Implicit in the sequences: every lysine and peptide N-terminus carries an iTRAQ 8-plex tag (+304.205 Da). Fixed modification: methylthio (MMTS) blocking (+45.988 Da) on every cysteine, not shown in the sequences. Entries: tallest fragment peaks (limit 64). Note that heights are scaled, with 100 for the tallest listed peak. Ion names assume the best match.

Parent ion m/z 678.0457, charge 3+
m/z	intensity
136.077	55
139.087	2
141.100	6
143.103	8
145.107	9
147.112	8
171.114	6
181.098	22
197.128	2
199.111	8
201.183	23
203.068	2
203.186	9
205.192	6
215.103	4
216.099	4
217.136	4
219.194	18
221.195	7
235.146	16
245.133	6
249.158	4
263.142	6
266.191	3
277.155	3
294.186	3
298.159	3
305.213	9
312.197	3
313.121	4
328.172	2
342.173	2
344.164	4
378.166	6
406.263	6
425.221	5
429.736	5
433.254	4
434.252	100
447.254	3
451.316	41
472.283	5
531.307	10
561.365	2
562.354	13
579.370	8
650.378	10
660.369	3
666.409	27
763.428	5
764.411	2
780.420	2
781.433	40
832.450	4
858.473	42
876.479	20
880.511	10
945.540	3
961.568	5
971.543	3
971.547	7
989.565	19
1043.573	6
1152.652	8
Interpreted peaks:
mz,ion
451.316,y1 +K
579.370,y2 +Q
666.409,y3 +S
781.433,y4 +D
880.511,y5 +V
1043.573,y6 +Y
434.252,b1 +E
531.307,b2 +P
876.479,b5 +FPT
989.565,b6 +I
561.365,y2-H2O
562.354,y2-NH3
763.428,y4-H2O
764.411,y4-NH3
660.369,b3-H2O
858.473,b5-H2O
971.547,b6-H2O
406.263,a1
650.378,a3
961.568,a6
203.068,int. DS
215.103,int. VD
216.099,int. SQ
249.158,int. IY-CO
277.155,int. IY
378.166,int. YVD
136.077,immonium Y
305.213,tag ion
Peptide call: EPFPTIYVDSQK
How sure: 99%
Chemical formula: C80[13C]14H146N20[15N]2O27 | Bond coverage: 9 of 11 | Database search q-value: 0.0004 | Source protein: Asparagine--tRNA ligase, cytoplasmic (NARS1, O43776) | Residues: 39-50 | Organism: Homo sapiens | Precursor neutral mass: 2031.115 Da | Residues whose order the peaks leave open: F3-T5

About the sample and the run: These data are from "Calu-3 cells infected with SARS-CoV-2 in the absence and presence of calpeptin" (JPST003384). The sample was taken from Homo sapiens. Conditions of this sample: strain: Calu-3; material: cells. Digestion protease: trypsin. Acquisition was done on TripleTOF 5600.